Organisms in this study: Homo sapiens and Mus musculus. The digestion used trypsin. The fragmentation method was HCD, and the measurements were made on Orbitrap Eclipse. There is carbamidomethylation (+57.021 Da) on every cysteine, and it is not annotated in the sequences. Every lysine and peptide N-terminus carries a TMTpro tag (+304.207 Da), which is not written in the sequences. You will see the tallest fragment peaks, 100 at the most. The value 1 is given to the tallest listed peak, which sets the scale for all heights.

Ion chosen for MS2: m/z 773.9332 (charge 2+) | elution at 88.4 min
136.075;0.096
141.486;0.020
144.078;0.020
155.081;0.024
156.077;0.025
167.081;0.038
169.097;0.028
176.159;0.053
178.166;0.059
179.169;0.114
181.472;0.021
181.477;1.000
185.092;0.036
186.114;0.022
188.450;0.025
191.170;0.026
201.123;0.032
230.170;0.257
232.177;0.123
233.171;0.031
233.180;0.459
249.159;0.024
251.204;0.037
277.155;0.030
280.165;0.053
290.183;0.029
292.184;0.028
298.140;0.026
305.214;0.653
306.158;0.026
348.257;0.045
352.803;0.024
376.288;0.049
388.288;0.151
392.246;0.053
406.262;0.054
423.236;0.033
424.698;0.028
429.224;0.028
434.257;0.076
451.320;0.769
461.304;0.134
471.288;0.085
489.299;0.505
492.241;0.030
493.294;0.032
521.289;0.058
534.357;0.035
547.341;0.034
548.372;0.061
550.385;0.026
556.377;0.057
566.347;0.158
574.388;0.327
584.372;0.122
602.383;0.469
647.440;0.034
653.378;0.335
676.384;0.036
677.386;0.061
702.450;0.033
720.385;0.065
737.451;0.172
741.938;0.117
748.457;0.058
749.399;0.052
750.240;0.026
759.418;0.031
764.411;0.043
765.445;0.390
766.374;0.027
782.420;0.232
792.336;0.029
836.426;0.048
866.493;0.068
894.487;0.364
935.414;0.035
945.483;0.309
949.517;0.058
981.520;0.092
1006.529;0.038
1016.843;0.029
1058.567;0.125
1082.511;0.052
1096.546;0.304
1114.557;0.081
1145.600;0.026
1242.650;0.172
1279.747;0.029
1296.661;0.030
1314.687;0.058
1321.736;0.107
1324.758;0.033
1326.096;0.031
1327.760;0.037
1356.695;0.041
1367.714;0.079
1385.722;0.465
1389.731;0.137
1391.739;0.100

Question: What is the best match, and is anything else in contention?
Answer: PSLYESDK
Match probability: 0.99

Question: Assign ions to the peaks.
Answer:
136.075: imm Y
201.123: int. SL
249.159: int. LY-CO
277.155: int. LY
305.214: cleaved tag
451.320: y1
461.304: a2
471.288: b2-H2O
489.299: b2
566.347: y2
574.388: a3
584.372: b3-H2O
602.383: b3
653.378: y3
737.451: a4
764.411: y4-H2O
765.445: b4
782.420: y4
866.493: a5
894.487: b5
945.483: y5
981.520: b6
1058.567: y6
1096.546: b7
1145.600: y7

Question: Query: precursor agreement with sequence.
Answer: Error -1.1 ppm vs. calculated m/z 773.9341.